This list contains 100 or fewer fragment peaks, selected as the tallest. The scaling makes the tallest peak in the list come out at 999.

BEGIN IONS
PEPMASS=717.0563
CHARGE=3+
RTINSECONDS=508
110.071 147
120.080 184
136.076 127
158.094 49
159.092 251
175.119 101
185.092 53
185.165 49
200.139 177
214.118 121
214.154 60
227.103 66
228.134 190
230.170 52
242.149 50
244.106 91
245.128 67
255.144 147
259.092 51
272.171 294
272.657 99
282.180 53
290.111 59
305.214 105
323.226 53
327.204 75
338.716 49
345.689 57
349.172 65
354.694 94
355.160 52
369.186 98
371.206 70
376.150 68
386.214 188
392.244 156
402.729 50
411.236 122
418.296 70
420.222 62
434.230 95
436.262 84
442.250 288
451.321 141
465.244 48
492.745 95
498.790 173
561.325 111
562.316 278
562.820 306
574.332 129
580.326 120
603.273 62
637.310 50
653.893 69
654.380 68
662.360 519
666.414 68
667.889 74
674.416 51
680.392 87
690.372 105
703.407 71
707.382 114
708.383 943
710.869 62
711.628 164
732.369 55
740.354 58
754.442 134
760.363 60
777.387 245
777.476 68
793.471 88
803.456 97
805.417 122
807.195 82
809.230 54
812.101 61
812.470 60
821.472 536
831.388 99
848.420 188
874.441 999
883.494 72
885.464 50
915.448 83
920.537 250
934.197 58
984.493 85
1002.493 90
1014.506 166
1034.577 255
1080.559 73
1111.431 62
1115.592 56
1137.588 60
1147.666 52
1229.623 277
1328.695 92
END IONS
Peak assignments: immonium Y (136.076) | y1-NH3 (158.094) | y1 (175.119) | int. NL-CO (200.139) | int. VN (214.118) | int. QL-CO (214.154) | int. NL (228.134) | int. QL (242.149) | y2-NH3 (255.144) | y2 (272.171) | whole tag (305.214) | int. LVN (327.204) | y3-NH3 (369.186) | int. PDY (376.150) | y3 (386.214) | b1 (392.244) | y8-H2O²⁺ (492.745) | b3-H2O (562.316) | b3 (580.326) | int. PDYIN (603.273) | y5 (662.360) | a4 (680.392) | b4-H2O (690.372) | b4 (708.383) | y6-NH3 (760.363) | y6 (777.387) | a5 (793.471) | b5-H2O (803.456) | b5 (821.472) | y7 (874.441) | b6 (920.537) | y8-H2O (984.493) | y8 (1002.493) | b7 (1034.577) | y9 (1115.592) | b8 (1147.666) | y10 (1229.623) | y11 (1328.695)
Suggested sequence: [TMTpro]-STSQLVNLQPDYINPR
Probability: 0.99
Mods: a TMTpro tag on the N-terminus; Formula: C88[13C]7H154N24[15N]2O30; Mass error: -1.3 ppm; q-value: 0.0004; Taxon: Homo sapiens; Neutral mass: 2148.147 Da; Residues whose order the peaks leave open: T2-S3, Y12-I13

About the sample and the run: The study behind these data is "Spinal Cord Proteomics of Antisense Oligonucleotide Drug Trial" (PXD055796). Sample source (organism): Homo sapiens. Sample conditions: run type: fraction series; material: spinal cord tissue; extract: high-pH reversed-phase peptide fraction; fraction: 86. Proteolysis was carried out with trypsin. Data were collected with HCD fragmentation on Orbitrap Astral.